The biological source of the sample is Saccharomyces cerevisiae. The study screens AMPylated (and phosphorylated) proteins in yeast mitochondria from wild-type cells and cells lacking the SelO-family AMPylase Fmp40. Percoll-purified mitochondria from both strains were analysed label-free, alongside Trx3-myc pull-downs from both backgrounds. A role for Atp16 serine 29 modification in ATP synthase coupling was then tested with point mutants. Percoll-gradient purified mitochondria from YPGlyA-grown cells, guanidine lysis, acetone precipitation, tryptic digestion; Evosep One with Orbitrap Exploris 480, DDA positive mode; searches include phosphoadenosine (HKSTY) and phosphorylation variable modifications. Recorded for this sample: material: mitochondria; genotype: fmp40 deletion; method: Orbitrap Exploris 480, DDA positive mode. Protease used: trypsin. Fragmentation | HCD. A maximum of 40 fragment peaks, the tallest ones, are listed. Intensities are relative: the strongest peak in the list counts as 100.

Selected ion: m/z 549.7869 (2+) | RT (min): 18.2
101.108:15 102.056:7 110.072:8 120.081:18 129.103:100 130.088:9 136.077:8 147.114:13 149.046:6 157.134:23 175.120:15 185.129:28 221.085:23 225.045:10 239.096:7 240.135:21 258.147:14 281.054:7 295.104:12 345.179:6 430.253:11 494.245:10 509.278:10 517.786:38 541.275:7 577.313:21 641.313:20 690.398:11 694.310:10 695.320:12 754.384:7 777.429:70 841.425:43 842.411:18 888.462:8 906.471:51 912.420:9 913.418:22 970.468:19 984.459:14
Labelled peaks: {"175.120": "y1", "494.245": "y4", "641.313": "y5", "754.384": "y6", "841.425": "y7", "970.468": "y8", "258.147": "b2", "345.179": "b3", "777.429": "b7", "577.313": "y5-CH4SO", "690.398": "y6-CH4SO", "906.471": "y8-CH4SO", "240.135": "b2-H2O", "101.108": "a1", "517.786": "parent-CH4SO^2", "541.275": "parent-NH3^2", "102.056": "Imm-E", "120.081": "Imm-F"}
Putative IDs:
1) KESLFTAM(ox)R (prob. 99%)
Mods: oxidation on M8; Molecular formula: C47H79N13O15S; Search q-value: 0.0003; Protein's organism: Saccharomyces cerevisiae; Residues whose order the peaks leave open: T6-A7